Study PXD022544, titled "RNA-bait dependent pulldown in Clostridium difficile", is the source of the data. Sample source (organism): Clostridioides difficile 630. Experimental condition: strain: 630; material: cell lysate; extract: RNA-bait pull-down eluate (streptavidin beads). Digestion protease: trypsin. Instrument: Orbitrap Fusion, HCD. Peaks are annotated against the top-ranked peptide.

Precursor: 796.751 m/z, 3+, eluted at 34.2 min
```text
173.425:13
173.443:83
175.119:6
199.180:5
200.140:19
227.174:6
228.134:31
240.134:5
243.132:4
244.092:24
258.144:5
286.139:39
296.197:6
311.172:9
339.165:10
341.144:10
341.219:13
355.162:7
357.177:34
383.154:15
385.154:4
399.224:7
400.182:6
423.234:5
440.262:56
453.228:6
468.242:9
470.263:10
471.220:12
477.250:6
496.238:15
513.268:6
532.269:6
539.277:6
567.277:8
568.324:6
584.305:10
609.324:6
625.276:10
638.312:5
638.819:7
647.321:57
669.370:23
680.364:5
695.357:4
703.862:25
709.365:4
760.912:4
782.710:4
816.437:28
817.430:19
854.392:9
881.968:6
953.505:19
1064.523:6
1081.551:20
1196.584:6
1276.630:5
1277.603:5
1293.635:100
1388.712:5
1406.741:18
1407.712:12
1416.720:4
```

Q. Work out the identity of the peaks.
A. y1 +R at 175.119 | y4 +PPA at 440.262 | y5 +Q at 568.324 | y6 +T at 669.370 | y7 +F at 816.437 | y8 +H at 953.505 | y8^2 at 477.250 | y9 +Q at 1081.551 | y10 +D at 1196.584 | y11 +P at 1293.635 | y11^2 at 647.321 | y12 +L at 1406.741 | y12^2 at 703.862 | y14^2 +NI at 817.430 | b3 +GDI at 286.139 | b4 +L at 399.224 | b5 +N at 513.268 | y4-NH3 at 423.234 | y8-H2O^2 at 468.242 | y9-NH3 at 1064.523 | y9-H2O^2 at 532.269 | y11-H2O^2 at 638.312 | y12-H2O at 1388.712 | y12-NH3^2 at 695.357 | b5-NH3 at 496.238 | b6-NH3 at 609.324 | a3 at 258.144 | int(IL-CO) at 199.180 | int(LN-CO) at 200.140 | int(IL) at 227.174 | int(LN) at 228.134 | int(IE) at 243.132 | int(EN) at 244.092 | int(NIE-H2O) at 339.165 | int(PDQ) at 341.144 | int(ILN) at 341.219 | int(NIE) at 357.177 | int(LNIE) at 470.263 | int(NIEN) at 471.220 | int(PDQHF) at 625.276 | y11-H2O^2+i at 638.819

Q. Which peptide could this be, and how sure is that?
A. GDILNIENILPDQHFTQPPAR, probability 0.99

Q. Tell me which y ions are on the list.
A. y1, y4, y5, y6, y7, y8, y9, y10, y11, y12 and y14.

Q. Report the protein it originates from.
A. DNA topoisomerase 1 (topA, Q18BD6), residues 438 to 458.

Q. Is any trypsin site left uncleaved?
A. Missed sites: 0.

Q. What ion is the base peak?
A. The ion y11 accounts for m/z 1293.635: the last 11 residues (PDQHFTQPPAR), charge 1+.